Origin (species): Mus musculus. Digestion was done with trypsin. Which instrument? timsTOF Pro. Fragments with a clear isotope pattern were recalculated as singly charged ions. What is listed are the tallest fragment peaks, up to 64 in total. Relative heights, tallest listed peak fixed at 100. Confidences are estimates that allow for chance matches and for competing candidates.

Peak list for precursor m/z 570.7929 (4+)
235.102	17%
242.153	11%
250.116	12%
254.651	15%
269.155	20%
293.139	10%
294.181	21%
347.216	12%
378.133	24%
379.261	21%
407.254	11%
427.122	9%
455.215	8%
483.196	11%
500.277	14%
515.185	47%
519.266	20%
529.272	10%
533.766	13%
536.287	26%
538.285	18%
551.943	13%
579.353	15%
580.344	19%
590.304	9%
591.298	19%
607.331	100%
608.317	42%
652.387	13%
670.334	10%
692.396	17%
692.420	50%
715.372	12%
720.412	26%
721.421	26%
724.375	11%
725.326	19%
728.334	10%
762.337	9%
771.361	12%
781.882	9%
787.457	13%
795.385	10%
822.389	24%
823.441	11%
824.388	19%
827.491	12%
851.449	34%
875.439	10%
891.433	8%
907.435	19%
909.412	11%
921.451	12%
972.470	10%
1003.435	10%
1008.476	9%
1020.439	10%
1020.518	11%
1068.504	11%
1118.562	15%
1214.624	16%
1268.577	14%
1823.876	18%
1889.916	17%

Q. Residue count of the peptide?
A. Peptide length = 19 residues.

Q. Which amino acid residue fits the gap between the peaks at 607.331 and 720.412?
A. Here the gap is 113.081, a match for leucine or isoleucine (L/I) with its residue mass of 113.084.

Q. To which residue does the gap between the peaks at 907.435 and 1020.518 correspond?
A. gap=113.083; residue=leucine or isoleucine (L/I); residue mass=113.084

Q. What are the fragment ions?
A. y2 +FK at 294.181; y7 at 907.435; y8 +I at 1020.518; y10 +PP at 1214.624; y12(2+) +QS at 715.372; b3 +RIH at 407.254; b4 +E at 536.287; b5 +A at 607.331; b6 +I at 720.412; b7 +M at 851.449; b4-NH3 at 519.266; b5-NH3 at 590.304; a3 at 379.261; a6 at 692.420; int. DFD at 378.133; int. PIHDFD at 725.326

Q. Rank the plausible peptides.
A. RIHEAIMQSPPIHDFDVFK (confidence 99%)

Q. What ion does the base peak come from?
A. The ion b5 gives the peak at m/z 607.331; it corresponds to the first 5 residues (RIHEA), charge 1+.

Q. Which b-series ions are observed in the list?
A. b3, b4, b5, b6 and b7.

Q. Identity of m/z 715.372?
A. At m/z 715.372 the ion is y12(2+), which denotes the last 12 residues (QSPPIHDFDVFK), charge 2+.